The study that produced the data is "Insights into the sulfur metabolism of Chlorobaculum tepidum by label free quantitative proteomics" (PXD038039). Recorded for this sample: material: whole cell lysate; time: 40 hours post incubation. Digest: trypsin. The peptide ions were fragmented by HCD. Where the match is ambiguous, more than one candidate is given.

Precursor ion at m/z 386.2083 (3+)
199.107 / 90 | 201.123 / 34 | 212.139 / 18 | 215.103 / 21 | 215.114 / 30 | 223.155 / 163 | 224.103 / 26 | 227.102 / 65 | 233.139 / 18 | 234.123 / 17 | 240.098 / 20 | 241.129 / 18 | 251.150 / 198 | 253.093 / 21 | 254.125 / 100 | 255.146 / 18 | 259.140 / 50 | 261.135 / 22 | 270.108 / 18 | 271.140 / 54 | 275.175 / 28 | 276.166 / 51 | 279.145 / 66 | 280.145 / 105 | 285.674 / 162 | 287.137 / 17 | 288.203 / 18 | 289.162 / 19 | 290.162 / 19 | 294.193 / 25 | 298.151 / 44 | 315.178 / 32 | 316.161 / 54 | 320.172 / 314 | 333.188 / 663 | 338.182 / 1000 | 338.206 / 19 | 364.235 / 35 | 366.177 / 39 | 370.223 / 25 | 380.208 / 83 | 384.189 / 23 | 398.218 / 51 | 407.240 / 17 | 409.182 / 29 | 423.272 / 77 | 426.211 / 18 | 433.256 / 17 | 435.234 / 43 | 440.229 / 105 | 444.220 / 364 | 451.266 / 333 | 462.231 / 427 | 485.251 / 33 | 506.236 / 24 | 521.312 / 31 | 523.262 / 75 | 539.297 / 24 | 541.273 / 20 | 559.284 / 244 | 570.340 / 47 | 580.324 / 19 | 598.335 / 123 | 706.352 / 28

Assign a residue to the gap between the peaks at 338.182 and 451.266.
The difference is 113.084, which corresponds to leucine or isoleucine (L/I), residue mass 113.084.

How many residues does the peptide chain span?
Residue count: 10.

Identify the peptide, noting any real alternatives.
SIHIFPEGTR
How sure: 99%

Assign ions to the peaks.
y(2) at 276.166; y(3) at 333.188; y(4) at 462.231; y(5) at 559.284; y(5)++ at 280.145; y(6) at 706.352; b(2) at 201.123; b(3) at 338.182; b(4) at 451.266; b(5) at 598.335; y(2)-NH3 at 259.140; y(3)-H2O at 315.178; y(3)-NH3 at 316.161; y(4)-H2O at 444.220; y(5)-H2O at 541.273; y(5)-H2O++ at 271.140; b(3)-H2O at 320.172; b(4)-H2O at 433.256; b(5)-H2O at 580.324; a(4) at 423.272; a(5) at 570.340; precursor-H2O+++ at 380.208; int(PE-CO) at 199.107; int(IH-CO) at 223.155; int(PE) at 227.102; int(IH) at 251.150; int(IHI) at 364.235; int(HIF) at 398.218

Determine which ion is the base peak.
The peak at m/z 338.182 comes from b(3), that is, the first 3 residues (SIH), charge 1+.

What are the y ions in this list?
y2, y3, y4, y5 and y6.

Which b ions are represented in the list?
b2, b3, b4 and b5.